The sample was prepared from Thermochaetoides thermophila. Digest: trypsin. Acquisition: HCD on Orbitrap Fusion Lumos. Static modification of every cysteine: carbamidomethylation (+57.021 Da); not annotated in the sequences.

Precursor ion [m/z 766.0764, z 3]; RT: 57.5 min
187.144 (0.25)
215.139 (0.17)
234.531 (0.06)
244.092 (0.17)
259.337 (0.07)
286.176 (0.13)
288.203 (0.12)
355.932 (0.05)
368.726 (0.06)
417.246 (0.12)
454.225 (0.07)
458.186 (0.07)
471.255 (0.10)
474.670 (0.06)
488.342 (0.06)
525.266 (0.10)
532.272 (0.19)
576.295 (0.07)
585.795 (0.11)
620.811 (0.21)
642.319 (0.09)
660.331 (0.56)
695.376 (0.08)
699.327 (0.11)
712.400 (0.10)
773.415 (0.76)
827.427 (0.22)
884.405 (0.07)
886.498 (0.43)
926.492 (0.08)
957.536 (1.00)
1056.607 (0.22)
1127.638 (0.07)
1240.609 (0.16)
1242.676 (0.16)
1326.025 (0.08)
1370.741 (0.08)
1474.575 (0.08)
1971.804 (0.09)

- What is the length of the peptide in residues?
  A total of 22 residues.

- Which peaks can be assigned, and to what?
  a2+	187.144
b2+	215.139
internal-QD	244.092
b3+	286.176
y2+	288.203
y3+	417.246
b5-NH3+	454.225
internal-DVQD	458.186
b5+	471.255
b6-NH3+	525.266
y4+	532.272
y5-H2O+	642.319
y5+	660.331
b8-NH3+	695.376
b8+	712.400
y6+	773.415
b9+	827.427
y7+	886.498
b10+	926.492
y8+	957.536
y9+	1056.607
y10+	1127.638
b13+	1240.609
y11+	1242.676
y12+	1370.741

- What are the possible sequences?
  - TLAANAGLDVQDAVALLQDELR	confident

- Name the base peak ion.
  Ion: y8+. m/z: 957.536. Corresponds to the last 8 residues (ALLQDELR), charge 1+.